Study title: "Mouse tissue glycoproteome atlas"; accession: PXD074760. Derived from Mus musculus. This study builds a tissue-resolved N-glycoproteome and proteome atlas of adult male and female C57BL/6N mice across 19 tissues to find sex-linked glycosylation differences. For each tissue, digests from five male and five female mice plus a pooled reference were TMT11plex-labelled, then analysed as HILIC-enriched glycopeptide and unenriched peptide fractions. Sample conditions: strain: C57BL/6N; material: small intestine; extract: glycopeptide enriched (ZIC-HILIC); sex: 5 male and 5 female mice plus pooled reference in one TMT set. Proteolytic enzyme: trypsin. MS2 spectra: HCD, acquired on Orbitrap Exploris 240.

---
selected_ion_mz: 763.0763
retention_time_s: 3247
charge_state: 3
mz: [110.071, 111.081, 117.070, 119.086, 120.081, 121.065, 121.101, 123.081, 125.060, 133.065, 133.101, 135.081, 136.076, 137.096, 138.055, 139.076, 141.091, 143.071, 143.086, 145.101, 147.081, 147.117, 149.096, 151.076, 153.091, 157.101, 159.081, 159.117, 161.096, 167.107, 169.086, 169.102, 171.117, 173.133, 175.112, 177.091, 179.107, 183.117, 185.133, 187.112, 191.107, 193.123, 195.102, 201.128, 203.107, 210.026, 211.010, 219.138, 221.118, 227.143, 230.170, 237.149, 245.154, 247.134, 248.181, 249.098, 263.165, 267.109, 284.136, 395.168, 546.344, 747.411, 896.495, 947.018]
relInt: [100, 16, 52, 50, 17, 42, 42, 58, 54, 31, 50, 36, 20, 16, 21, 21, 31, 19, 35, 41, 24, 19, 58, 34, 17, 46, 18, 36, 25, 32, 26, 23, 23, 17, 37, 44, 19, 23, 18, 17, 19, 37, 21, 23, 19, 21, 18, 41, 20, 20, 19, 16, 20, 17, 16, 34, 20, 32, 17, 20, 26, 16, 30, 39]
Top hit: [+42.0106]-SHQTGIQASEDVK[+229.1629]EIFAR
Confidence: fairly confident
PTMs: acetylation on the N-terminus and a TMT 6/10/11-plex tag on K13
Formula: C96[13C]4H160N27[15N]O33
Theoretical neutral mass: 2286.1807 Da
Precursor error: +11.5 ppm
Explained intensity: 18%
Bond coverage: 5 of 17
Protein: Twinfilin-1 (Twf1, Q91YR1)
Order taken from the database: S1-H2, G5-Q7, A8-D11, V12-R18
Peak identities: 110.071: H immonium; 120.081: F immonium; 230.170: tag ion; 249.098: b2-H2O; 267.109: b2; 395.168: b3; 546.344: y7++; 747.411: y11++; 896.495: y14++; 947.018: y15++